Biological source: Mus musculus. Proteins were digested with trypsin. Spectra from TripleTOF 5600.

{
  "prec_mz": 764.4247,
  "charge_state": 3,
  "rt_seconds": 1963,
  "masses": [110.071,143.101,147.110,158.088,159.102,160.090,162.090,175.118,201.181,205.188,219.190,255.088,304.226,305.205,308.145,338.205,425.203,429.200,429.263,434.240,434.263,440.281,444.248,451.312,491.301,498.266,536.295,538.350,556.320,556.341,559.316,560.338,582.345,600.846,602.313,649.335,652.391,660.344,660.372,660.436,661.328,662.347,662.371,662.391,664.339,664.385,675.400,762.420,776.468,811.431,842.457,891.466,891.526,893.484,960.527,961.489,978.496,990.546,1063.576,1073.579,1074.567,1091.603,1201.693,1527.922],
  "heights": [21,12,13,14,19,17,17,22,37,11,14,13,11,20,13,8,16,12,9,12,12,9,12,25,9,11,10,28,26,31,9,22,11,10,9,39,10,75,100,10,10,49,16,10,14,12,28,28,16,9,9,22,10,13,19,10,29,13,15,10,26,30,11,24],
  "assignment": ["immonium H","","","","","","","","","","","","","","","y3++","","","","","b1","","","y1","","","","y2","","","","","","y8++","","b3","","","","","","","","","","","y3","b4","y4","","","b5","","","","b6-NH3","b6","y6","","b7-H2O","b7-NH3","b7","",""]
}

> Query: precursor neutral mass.
With 1.00728 as the proton mass, (m/z − 1.00728) × 3 = 2290.252 Da.

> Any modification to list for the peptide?
Yes. Present: an iTRAQ 8-plex tag on the N-terminus and an iTRAQ 8-plex tag on K15.

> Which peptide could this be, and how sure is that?
(itraq8)-ETNLESLPLVDTHSK(itraq8)
How sure: 99%
Also possible: nothing close

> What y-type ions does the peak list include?
y1, y2, y3, y4, y6 and y8.

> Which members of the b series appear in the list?
b1, b3, b4, b5, b6 and b7.

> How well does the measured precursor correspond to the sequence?
Using the theoretical m/z of 764.4283, one obtains an error of -4.7 ppm.

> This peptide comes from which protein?
Vimentin (Vim, P20152), residues 425 to 439.